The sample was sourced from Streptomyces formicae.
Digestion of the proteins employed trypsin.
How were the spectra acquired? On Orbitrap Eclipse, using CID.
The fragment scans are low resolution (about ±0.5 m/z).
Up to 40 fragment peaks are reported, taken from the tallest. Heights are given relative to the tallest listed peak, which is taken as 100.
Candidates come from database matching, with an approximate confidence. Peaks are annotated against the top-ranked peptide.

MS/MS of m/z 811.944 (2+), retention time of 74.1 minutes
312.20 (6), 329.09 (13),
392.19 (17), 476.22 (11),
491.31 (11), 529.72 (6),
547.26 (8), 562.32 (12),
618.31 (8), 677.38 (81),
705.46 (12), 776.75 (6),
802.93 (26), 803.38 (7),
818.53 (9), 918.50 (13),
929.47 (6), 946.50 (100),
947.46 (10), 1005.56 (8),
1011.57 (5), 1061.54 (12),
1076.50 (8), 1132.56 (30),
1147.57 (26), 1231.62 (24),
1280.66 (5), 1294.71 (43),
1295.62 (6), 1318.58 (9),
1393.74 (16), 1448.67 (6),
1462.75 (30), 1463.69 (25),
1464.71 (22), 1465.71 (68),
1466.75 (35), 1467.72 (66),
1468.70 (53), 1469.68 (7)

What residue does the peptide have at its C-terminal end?
Arginine, written R.

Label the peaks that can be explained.
y9+ 946.50 | b4+ 677.38 | b10+ 1294.71 | y11+ 1132.56 | precursor-H2O++ 802.93 | b9+ 1147.57 | y12+ 1231.62 | b1+ 392.19 | y3+ 329.09 | b6+ 918.50 | b3+ 562.32 | y10+ 1061.54 | y7+ 705.46 | y4+ 476.22 | b2+ 491.31 | y9+ isotope 947.46 | y8+ 818.53 | b8+ 1076.50 | b7+ 1005.56 | y6+ 618.31 | y5+ 547.26 | b12+ 1448.67 | b10+ isotope 1295.62 | y3-NH3+ 312.20 | y9-NH3+ 929.47

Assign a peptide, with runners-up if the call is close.
(tmtpro)-SVADQLSAAFPGR
Confidence in the match: 99%

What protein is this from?
B-Lactamase (Metallohydrolase) (KY5_6654, A0A291QJC4), residues 78 to 90.